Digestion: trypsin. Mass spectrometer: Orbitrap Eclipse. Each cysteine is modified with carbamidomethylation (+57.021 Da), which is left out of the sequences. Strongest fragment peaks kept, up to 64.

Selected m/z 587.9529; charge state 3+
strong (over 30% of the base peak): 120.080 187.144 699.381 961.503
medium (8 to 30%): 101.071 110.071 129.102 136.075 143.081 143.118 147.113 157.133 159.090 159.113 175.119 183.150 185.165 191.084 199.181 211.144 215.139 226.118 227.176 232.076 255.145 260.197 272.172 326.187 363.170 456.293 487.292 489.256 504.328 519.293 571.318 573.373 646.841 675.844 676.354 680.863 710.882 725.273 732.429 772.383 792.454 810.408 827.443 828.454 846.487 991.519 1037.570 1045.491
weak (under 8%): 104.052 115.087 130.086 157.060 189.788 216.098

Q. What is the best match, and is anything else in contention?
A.
- ACFTNMPLQQDALPR, 0.99

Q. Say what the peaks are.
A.
101.07 immonium Q
104.05 immonium M
120.08 immonium F
175.12 y1+
232.08 b2+
255.15 y2-NH3+
272.17 y2+
456.29 y4+
519.29 y9++
571.32 y5+
699.38 y6+
725.27 b6+
810.41 y7-NH3+
827.44 y7+
1037.57 y9+

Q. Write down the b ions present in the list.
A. b2 and b6.